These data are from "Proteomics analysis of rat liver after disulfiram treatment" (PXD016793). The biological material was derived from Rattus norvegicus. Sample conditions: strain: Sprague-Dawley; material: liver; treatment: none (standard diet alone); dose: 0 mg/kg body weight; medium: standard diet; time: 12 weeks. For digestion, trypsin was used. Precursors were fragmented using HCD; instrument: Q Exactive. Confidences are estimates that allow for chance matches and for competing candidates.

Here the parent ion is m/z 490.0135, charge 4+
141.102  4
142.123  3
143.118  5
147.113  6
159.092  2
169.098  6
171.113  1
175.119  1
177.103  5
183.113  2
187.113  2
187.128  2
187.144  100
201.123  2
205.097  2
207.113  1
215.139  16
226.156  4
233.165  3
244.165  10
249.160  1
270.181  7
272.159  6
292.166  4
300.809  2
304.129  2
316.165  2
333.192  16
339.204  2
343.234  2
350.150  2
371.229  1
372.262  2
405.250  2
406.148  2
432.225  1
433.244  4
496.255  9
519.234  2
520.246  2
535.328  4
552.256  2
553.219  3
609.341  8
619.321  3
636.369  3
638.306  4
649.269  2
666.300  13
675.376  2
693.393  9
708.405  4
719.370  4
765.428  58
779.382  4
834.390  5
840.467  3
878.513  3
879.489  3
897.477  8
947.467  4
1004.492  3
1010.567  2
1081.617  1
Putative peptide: LND[-18.0106]GHFIPALGFGTYKPK - 80% or something unlisted - 20%
Measured neutral mass: 1956.025 Da
Fragment ions: 147.113 -> y1, 226.156 -> y2-H2O, 244.165 -> y2, 372.262 -> y3, 519.234 -> b5, 535.328 -> y4, 636.369 -> y5, 638.306 -> a6, 649.269 -> b6-NH3, 666.300 -> b6, 675.376 -> y6-H2O, 693.393 -> y6, 779.382 -> b7, 840.467 -> y7, 879.489 -> y8-H2O, 897.477 -> y8, 947.467 -> b9, 1010.567 -> y9, 1081.617 -> y10